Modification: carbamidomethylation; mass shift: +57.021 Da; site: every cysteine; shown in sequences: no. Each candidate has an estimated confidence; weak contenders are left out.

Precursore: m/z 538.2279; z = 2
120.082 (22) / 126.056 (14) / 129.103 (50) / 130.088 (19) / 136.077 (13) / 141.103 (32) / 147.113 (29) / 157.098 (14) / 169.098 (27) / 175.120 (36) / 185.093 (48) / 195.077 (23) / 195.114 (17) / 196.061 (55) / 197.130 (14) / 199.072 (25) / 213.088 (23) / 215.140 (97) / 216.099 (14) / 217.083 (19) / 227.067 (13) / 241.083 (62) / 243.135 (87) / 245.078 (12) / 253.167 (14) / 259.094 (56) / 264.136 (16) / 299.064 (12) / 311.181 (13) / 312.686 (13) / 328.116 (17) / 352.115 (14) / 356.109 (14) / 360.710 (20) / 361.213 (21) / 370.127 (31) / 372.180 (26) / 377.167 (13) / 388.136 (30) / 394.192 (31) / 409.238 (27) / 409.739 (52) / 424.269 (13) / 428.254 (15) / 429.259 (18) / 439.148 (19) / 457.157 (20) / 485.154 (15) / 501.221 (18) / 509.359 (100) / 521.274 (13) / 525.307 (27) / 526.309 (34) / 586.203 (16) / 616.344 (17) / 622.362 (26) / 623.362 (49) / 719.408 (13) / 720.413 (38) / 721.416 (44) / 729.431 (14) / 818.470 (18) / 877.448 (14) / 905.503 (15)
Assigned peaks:
ion	m/z
y2-NH3	213.088
a2	215.140
b2	243.135
b3	372.180
b4	501.221
Peptide call: IEEEEDTNP
How sure: strong, 85%
PTMs: none | Molecular formula: C43H66N10O22 | Share of listed intensity explained: 14% | Protein: Proliferating cellular nuclear antigen 1 (PCNA, Q9M7Q7) | Residues: 255-263 | Protein's organism: Arabidopsis thaliana | Precursor neutral mass: 1074.441 Da

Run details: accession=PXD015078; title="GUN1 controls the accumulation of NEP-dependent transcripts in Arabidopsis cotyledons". Derived from Arabidopsis thaliana. Soluble protein extracts from 6-day-old seedlings grown on plates with or without the plastid translation inhibitor lincomycin were analysed by DDA proteomics to find chloroplast transit peptide fragments. Wild type and gun1 mutants were compared; the runs here are wild type (Col-0) only. The sample: strain: Col-0; genotype: wild type; material: seedlings (cotyledons); treatment: lincomycin; time: 6 days after sowing; extract: soluble protein fraction. Peptides were generated by digestion with trypsin. The instrument used was Q Exactive.